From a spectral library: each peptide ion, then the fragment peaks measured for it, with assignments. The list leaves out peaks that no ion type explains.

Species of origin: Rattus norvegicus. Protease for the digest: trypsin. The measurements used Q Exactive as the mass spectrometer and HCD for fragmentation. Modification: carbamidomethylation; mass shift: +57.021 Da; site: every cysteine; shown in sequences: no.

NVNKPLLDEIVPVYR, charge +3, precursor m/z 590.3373
169.1342 (7) <int. VP-CO>
175.1194 (17) <y1>
183.1498 (8) <int. PL-CO>
186.1241 (36) <a2>
197.1291 (7) <int. VP>
211.1447 (6) <int. PL>
214.1191 (15) <b2>
243.1452 (5) <int. NK>
245.0773 (5) <int. DE>
267.6561 (7) <y4++>
321.1578 (5) <y2-NH3>
338.1820 (6) <y2>
437.2519 (5) <y3>
439.2563 (5) <int. PLLD>
517.2772 (7) <y4-NH3>
534.3032 (100) <y4>
633.3704 (30) <y5>
681.3846 (5) <int. PLLDEI>
746.4553 (11) <y6>
875.4962 (6) <y7>
894.4989 (6) <b8>
990.5132 (8) <y8>
1023.5480 (20) <b9>
1136.6215 (6) <b10>
1313.7570 (6) <y11>
Match confidence: almost certain